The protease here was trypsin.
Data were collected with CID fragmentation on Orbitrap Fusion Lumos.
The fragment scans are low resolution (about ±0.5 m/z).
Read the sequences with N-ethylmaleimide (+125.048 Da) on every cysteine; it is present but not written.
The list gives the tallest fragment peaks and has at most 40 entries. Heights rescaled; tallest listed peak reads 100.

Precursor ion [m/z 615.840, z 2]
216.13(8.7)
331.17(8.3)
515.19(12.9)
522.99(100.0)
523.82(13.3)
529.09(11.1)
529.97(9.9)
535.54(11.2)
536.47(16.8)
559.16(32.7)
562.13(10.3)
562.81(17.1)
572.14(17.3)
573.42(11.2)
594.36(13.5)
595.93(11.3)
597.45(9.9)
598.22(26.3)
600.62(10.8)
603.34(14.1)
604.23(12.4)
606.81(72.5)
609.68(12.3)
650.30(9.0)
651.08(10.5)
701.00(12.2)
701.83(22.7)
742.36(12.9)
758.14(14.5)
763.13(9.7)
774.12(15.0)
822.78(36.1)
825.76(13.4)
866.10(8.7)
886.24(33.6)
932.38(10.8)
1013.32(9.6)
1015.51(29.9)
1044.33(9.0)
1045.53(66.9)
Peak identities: 216.13: b2; 331.17: y3; 515.19: y5; 529.09: b6-17; 559.16: y12(2+); 572.14: y6; 606.81: prec-18(2+); 742.36: y8; 886.24: y10; 1013.32: b11; 1015.51: y11
Assignment: NTEGSGLGLAIAK, probability 99%
Modifications: none
Chemical formula: C52H91N15O19
Theoretical neutral mass: 1229.6616 Da
Share of listed intensity explained: 32%
Bond coverage: 8 of 12
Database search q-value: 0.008